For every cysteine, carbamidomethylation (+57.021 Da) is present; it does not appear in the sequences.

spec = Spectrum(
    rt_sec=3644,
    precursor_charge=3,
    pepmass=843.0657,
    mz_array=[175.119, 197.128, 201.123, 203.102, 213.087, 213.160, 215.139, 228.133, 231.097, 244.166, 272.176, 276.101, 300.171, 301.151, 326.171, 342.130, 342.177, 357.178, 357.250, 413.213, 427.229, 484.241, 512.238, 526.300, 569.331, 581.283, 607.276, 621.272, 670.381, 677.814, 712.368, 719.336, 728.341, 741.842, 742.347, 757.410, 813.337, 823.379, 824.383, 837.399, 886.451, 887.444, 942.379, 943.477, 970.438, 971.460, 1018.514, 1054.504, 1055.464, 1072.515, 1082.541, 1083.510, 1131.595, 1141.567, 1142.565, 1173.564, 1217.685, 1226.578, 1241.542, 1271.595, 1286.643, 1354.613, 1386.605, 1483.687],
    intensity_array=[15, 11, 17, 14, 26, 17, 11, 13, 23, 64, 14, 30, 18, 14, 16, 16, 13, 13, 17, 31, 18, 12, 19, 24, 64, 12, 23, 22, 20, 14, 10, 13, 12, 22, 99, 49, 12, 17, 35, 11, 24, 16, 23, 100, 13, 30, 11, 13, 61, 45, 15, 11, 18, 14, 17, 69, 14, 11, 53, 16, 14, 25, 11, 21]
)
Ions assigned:
244.166: y2
357.250: y3
569.331: y5
670.381: y6
757.410: y7
886.451: y8
943.477: y9
1072.515: y10
1173.564: y11
1286.643: y12
813.337: b7
942.379: b8
1055.464: b9
1241.542: b10
621.272: b10^2+
1354.613: b11
677.814: b11^2+
728.341: b12^2+
1054.504: y10-H2O
719.336: b12-H2O^2+
837.399: prec-NH3^3+
197.128: internal-LT-H2O
203.102: internal-TE-CO
213.087: internal-PD
215.139: internal-LT
231.097: internal-TE
272.176: internal-LW-CO
300.171: internal-LW
326.171: internal-PDL
ID: MSSPCHIELWLTEGESTPDLPK 99%
PTMs: only the fixed ones; Mass error: -0.7 ppm; Matched intensity: 55%; Cleavages seen: 13 of 21; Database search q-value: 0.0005; Observed mass: 2526.175 Da

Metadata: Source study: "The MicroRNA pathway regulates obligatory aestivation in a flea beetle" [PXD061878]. The sample was taken from Psylliodes chrysocephalus. Experimental condition: material: whole body, adult females (pool of 4). The digesting enzyme was trypsin. Acquired on Q Exactive with HCD.